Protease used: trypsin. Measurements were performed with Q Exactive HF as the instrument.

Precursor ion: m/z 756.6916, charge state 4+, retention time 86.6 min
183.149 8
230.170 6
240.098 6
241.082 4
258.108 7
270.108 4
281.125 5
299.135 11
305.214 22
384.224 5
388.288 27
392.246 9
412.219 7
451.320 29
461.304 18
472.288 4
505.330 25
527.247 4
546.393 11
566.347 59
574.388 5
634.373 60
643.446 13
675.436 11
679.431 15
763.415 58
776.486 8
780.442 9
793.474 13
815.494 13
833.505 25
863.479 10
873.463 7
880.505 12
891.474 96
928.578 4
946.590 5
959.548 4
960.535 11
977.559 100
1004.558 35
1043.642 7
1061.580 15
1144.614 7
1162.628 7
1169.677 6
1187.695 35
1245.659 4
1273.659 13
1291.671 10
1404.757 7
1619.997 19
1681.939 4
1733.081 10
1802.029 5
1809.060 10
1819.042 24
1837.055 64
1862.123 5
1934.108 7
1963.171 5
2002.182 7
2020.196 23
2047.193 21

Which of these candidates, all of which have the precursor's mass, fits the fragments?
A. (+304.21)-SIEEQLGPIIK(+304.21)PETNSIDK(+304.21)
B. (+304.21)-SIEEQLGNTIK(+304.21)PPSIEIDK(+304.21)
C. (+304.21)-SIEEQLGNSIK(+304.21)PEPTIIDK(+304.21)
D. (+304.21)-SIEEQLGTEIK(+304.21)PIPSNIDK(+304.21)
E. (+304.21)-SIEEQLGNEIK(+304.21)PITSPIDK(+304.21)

D
Matches among the b and y ions: 13 for A, 12 for B, 12 for C, 25 for D and 13 for E.

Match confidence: 0.99
Labelled peaks: 240.098 -> int(EQ-18); 258.108 -> int(EQ); 281.125 -> int(PSN-18); 299.135 -> int(PSN); 305.214 -> intact tag; 392.246 -> b1; 412.219 -> int(IPSN); 451.320 -> y1; 505.330 -> b2; 527.247 -> int(PSNID); 546.393 -> int(IK(+304.21)); 566.347 -> y2; 634.373 -> b3; 643.446 -> int(IK(+304.21)P); 675.436 -> int(EIK(+304.21)); 679.431 -> y3; 763.415 -> b4; 776.486 -> int(TEIK(+304.21)); 793.474 -> y4; 863.479 -> y5-17; 873.463 -> b5-18; 880.505 -> y5; 891.474 -> b5; 959.548 -> y6-18; 960.535 -> y6-17; 977.559 -> y6; 1004.558 -> b6; 1061.580 -> b7; 1144.614 -> b8-18; 1162.628 -> b8; 1169.677 -> y8-18; 1187.695 -> y8; 1273.659 -> b9-18; 1291.671 -> b9; 1404.757 -> b10; 1619.997 -> y9; 1733.081 -> y10; 1809.060 -> a11; 1819.042 -> b11-18; 1837.055 -> b11; 1862.123 -> y11; 1934.108 -> b12; 1963.171 -> y12; 2002.182 -> y13-18; 2020.196 -> y13; 2047.193 -> b13